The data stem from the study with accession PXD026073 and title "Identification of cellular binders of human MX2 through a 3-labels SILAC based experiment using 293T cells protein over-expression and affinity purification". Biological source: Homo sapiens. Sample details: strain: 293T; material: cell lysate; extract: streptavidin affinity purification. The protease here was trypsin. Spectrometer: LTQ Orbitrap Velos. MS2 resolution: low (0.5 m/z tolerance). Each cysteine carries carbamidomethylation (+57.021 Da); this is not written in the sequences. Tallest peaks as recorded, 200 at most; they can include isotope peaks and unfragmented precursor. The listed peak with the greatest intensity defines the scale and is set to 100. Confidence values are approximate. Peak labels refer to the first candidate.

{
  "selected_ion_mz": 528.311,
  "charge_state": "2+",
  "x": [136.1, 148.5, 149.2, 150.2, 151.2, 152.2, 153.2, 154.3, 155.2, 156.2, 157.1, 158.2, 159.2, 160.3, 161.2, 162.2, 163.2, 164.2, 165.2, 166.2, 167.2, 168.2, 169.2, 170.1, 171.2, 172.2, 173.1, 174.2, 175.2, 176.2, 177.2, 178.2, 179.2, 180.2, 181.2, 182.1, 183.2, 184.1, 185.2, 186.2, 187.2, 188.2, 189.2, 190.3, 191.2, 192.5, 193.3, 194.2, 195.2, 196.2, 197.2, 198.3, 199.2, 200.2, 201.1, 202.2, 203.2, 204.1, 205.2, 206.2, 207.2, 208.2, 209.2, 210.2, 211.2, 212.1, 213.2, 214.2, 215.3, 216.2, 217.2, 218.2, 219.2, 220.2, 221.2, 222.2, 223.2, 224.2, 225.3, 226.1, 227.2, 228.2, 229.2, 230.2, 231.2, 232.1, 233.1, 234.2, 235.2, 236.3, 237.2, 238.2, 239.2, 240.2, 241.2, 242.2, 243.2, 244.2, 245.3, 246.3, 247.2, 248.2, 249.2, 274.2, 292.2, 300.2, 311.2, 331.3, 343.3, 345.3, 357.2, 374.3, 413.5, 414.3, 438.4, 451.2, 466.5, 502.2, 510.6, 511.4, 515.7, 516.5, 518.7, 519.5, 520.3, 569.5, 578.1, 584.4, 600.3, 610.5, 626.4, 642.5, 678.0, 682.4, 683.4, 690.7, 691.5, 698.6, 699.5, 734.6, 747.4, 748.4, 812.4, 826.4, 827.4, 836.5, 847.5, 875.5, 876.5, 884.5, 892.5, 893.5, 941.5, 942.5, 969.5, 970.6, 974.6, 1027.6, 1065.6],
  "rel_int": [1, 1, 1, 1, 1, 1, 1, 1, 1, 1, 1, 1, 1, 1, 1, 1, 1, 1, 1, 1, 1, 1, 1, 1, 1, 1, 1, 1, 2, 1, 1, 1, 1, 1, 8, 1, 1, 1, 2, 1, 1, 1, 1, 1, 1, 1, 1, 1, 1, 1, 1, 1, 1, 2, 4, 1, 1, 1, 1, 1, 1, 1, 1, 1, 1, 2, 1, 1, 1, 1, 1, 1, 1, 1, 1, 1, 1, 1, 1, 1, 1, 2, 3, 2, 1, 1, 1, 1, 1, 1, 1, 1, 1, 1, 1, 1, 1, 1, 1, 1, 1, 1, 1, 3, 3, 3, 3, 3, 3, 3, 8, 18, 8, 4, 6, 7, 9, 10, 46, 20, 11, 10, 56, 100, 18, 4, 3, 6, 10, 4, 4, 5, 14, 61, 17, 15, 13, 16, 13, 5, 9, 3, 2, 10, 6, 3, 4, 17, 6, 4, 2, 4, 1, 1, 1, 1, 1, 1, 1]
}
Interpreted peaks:
y1 181.2
y2-17 292.2
b4-17 357.2
b4 374.3
y7(2+) 451.2
precursor-18(2+) 519.5
b6 584.4
y5 682.4
y5 iso1 683.4
b7 747.4
b7 iso1 748.4
a8 847.5
b8 875.5
b8 iso1 876.5
y7-17 884.5
Suggested sequence: GPGR[Label:13C(6)]PLYQR[Label:13C(6)] (98%)
Explained intensity: 40%; Bond coverage: 5 of 8; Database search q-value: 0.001; Source protein: Probable helicase with zinc finger domain (HELZ, P42694); Residues: 1752-1760; Taxon: Homo sapiens